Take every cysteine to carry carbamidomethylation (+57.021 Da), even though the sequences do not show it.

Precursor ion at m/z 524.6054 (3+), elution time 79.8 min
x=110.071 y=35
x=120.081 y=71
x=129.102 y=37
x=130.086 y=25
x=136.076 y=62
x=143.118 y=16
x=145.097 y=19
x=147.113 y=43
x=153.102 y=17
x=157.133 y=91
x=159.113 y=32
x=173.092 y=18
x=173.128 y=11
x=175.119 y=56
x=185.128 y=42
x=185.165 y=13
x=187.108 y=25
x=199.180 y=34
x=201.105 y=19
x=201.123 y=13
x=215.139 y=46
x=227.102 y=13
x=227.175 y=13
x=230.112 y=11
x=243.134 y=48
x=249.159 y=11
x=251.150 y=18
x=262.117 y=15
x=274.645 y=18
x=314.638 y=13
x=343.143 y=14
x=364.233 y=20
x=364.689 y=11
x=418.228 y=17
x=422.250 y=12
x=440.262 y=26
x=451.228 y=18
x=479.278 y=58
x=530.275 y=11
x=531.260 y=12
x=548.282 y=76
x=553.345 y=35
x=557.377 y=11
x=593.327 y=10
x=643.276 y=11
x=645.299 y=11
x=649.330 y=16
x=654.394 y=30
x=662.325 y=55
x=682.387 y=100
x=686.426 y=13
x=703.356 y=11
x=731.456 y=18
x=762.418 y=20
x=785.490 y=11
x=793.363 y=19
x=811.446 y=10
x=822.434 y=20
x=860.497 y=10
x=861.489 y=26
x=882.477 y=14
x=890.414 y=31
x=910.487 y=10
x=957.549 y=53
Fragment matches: 120.081 = Imm-F, 175.119 = y1, 274.645 = y4^2+, 343.143 = internal PMN, 422.250 = b4-H2O, 440.262 = b4, 451.228 = y3, 530.275 = y4-H2O, 531.260 = y4-NH3, 548.282 = y4, 553.345 = b5, 645.299 = y5-NH3, 654.394 = a6, 662.325 = y5, 682.387 = b6, 762.418 = b7-NH3, 793.363 = y6, 890.414 = y7, 910.487 = b8
Leading candidate: RPVSLEPMNPFER - 99%
Modified residues: none
Molecular formula: C69H110N20O20S
Monoisotopic mass: 1570.7926 Da
Precursor error: +1.1 ppm
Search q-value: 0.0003
Measured neutral mass: 1570.794 Da
Order not fixed by the main ion series: R1-S4, F11-E12

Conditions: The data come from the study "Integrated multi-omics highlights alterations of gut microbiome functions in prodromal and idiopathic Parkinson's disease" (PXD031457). The sample: organism: human gut metagenome; material: feces. enzyme=trypsin. Analysis was carried out on Q Exactive HF.